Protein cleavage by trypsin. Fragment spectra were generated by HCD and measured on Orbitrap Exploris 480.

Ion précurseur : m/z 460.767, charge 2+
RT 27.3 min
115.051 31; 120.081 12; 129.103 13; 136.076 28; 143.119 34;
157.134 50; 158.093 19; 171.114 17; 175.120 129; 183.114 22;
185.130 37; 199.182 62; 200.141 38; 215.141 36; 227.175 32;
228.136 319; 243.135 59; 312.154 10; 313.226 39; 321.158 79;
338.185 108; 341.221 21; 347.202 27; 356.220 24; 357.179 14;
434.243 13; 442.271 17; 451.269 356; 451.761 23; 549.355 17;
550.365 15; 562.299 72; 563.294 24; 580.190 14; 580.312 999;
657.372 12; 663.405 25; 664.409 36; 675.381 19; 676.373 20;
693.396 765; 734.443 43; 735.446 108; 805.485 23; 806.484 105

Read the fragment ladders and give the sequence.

The precursor ion (m/z 460.767, charge 2+) has a neutral mass of 919.519 Da.

y ladder, read from the C-terminal end, beginning with water plus a proton (19.018):
y1 175.120: +156.102 = R
y2 338.185: +163.065 = Y
y3 451.269: +113.084 = L/I
y4 580.312: +129.043 = E
y5 693.396: +113.084 = L/I
y6 806.484: +113.088 = L/I
Step from the last y ion to MH+: 114.04 = maybe N, or G + G

Start at 1.007 (a proton) and follow the b series from the N-terminus:
b(n) 115.051: +114.044 = maybe N, or G + G
b(n) 228.136: +113.085 = L/I
b(n) 341.221: +113.085 = L/I

Partial sequence: [gap 114.044]LLELYR. I and L are not distinguished.

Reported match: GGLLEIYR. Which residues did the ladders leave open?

Gap 114.044 -> GG (114.043)
Its calculated mass is 919.513 Da, and the precursor gives 919.519.

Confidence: 0.99
Matched peaks: b2 (115.05); Y immonium (136.08); int(GL-CO) (143.12); y1-NH3 (158.09); int(GL) (171.11); y1 (175.12); int(LL-CO) (199.18); a3 (200.14); int(LE-CO) (215.14); int(LL) (227.18); b3 (228.14); int(LE) (243.14); a4 (313.23); y2-NH3 (321.16); y2 (338.19); b4 (341.22); y5++ (347.20); int(LLE) (356.22); y3-NH3 (434.24); y3 (451.27); prec-H2O++ (451.76); y4-H2O (562.30); y4 (580.31); y5-H2O (675.38); y5-NH3 (676.37); y5 (693.40); y6 (806.48)